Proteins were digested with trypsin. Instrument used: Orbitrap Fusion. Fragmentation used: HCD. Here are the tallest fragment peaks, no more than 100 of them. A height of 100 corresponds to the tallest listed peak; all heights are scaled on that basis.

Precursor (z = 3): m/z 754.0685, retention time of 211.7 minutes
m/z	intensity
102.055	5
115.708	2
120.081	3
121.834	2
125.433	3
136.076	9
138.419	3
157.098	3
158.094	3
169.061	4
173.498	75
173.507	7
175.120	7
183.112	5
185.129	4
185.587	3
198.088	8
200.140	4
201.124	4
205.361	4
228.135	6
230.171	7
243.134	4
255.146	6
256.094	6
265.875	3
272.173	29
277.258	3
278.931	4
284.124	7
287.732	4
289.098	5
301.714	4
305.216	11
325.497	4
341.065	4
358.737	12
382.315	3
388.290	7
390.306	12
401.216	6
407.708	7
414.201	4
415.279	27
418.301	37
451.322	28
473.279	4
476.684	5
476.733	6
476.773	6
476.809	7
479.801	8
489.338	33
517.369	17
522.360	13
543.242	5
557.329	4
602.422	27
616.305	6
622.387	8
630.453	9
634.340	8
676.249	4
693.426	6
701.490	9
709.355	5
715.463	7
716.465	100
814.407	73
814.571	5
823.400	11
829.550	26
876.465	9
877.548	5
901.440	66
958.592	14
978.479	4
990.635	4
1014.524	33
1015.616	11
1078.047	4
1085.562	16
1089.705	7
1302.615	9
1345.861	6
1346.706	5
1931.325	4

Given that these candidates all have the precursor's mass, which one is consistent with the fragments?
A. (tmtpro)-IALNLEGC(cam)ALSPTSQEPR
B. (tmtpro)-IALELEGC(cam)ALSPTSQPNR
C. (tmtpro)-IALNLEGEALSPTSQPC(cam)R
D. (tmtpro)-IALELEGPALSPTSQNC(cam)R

(tmtpro)-IALNLEGC(cam)ALSPTSQEPR, choice A. How many b and y ions match? 17 for A, 4 for B, 9 for C and 4 for D.

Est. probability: 0.99
Assignments: 102.06 -> imm(E), 158.09 -> y1-NH3, 175.12 -> y1, 183.11 -> int LS-H2O, 185.13 -> int AL, 200.14 -> int LN-CO, 201.12 -> int LS, 228.14 -> int LN, 243.13 -> int LE, 255.15 -> y2-NH3, 272.17 -> y2, 289.10 -> int GC(cam)A, 305.22 -> whole tag, 390.31 -> a1, 401.22 -> y3, 407.71 -> y7^2, 414.20 -> int NLEG, 418.30 -> b1, 489.34 -> b2, 543.24 -> int PTSQE, 602.42 -> b3, 616.31 -> y5, 716.47 -> b4, 814.41 -> y7, 829.55 -> b5, 901.44 -> y8, 958.59 -> b6, 1014.52 -> y9, 1015.62 -> b7, 1085.56 -> y10, 1302.62 -> y12